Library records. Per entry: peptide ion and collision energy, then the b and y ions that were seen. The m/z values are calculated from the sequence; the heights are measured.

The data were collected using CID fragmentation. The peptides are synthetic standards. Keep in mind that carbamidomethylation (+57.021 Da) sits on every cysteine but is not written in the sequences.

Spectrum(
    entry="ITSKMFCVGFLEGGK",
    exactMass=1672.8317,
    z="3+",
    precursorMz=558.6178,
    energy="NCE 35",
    x=[730.36, 780.88, 707.37, 708.37, 434.71, 503.28, 650.35, 484.24, 806.44, 215.14, 390.20, 403.72, 483.74, 512.75, 868.41],
    rel=[999, 517, 482, 172, 138, 138, 138, 103, 103, 69, 69, 69, 69, 69, 69],
    assignment=["y13^2", "y14^2", "y7", "b6", "b7^2", "y5", "y6", "b8^2", "y8", "b2", "y4", "y8^2", "y9^2", "b9^2", "b7"]
)

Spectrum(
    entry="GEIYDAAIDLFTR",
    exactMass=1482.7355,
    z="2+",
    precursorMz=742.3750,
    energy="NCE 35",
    x=[651.35, 764.43, 833.40, 649.28, 835.47, 720.32, 1021.53, 1184.59, 906.50, 423.24, 1061.52, 536.32, 1208.58, 948.43, 276.17, 300.16, 578.25, 463.22, 1309.63, 713.86, 1297.68, 418.24, 592.80],
    rel=[999, 789, 699, 629, 629, 549, 460, 380, 360, 350, 310, 240, 240, 180, 120, 110, 110, 80, 70, 40, 40, 30, 20],
    assignment=["y5", "y6", "b8", "b6", "y7", "b7", "y9", "y10", "y8", "y3", "b10", "y4", "b11", "b9", "y2", "b3", "b5", "b4", "b12", "y12^2", "y11", "y7^2", "y10^2"]
)

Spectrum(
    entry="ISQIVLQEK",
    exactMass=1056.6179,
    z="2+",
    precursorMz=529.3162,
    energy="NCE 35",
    x=[616.37, 729.45, 429.26, 517.30, 857.51, 404.21, 442.27, 654.42, 329.18, 944.54, 541.33, 472.77, 782.48, 201.12, 276.16, 911.52, 308.69],
    rel=[999, 719, 639, 559, 410, 360, 300, 270, 260, 260, 240, 220, 120, 110, 100, 80, 20],
    assignment=["y5", "y6", "y7^2", "y4", "y7", "y3", "b4", "b6", "b3", "y8", "b5", "y8^2", "b7", "b2", "y2", "b8", "y5^2"]
)

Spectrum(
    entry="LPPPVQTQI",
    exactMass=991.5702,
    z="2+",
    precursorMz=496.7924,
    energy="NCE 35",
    x=[861.48, 632.38, 361.21, 504.32, 733.42, 489.27, 260.16, 405.25, 211.14, 308.20, 782.44, 685.39, 879.49, 588.34],
    rel=[999, 688, 338, 257, 230, 189, 81, 67, 40, 40, 40, 27, 27, 13],
    assignment=["b8", "b6", "y3", "b5", "b7", "y4", "y2", "b4", "b2", "b3", "y7", "y6", "y8", "y5"]
)

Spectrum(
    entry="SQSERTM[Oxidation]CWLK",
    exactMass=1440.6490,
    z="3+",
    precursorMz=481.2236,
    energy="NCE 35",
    x=[613.79, 570.27, 216.10, 446.28, 505.75, 677.82],
    rel=[999, 180, 150, 40, 30, 20],
    assignment=["y9^2", "y8^2", "b2", "y3", "y7^2", "y10^2"]
)